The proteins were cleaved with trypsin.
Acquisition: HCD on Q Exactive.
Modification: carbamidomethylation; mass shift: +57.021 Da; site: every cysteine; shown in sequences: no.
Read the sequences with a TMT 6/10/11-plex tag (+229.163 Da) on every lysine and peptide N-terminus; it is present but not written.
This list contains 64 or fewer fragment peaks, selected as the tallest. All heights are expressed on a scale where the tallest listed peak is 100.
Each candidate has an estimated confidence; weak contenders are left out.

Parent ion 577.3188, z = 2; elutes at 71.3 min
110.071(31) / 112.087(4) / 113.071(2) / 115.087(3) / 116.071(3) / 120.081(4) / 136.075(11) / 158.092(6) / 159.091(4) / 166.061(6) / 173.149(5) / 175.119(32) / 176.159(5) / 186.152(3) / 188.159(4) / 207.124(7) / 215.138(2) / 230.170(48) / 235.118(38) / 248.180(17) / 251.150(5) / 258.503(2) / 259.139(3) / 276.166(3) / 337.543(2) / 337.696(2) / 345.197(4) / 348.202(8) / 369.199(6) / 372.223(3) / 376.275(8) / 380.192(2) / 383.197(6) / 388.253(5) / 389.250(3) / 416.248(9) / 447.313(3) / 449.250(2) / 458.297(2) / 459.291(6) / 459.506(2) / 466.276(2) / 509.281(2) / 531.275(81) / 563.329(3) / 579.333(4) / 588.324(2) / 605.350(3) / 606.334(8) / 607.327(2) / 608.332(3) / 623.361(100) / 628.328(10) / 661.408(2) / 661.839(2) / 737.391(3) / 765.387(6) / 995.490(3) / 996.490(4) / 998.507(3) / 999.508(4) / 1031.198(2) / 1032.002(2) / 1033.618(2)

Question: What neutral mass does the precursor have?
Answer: 1152.623 Da [(m/z − 1.00728) × 2].

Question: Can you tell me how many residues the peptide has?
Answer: 7 residues in total.

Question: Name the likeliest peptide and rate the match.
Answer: WDPHLTR
P(correct): 99%

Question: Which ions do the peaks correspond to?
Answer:
y1: 175.12
y2: 276.17
y3: 389.25
y5: 623.36
b1: 416.25
b2: 531.28
b3: 628.33
b4: 765.39
b4^2: 383.20
y1-17: 158.09
y2-17: 259.14
y3-17: 372.22
y4-17: 509.28
y5-18: 605.35
y5-17: 606.33
a1: 388.25
a4: 737.39
int PH-28: 207.12
int LT: 215.14
int PH: 235.12
int HL: 251.15
int PHL: 348.20
int PHLT: 449.25
imm(H): 110.07
imm(R-17): 112.09
imm(W): 159.09
intact tag: 230.17

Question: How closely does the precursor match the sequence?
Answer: The theoretical m/z is 577.3194, which gives an error of -1.1 ppm.

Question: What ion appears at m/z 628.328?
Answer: m/z 628.328 is b3: the first 3 residues (WDP), charge 1+.

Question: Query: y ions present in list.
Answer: y1, y2, y3 and y5.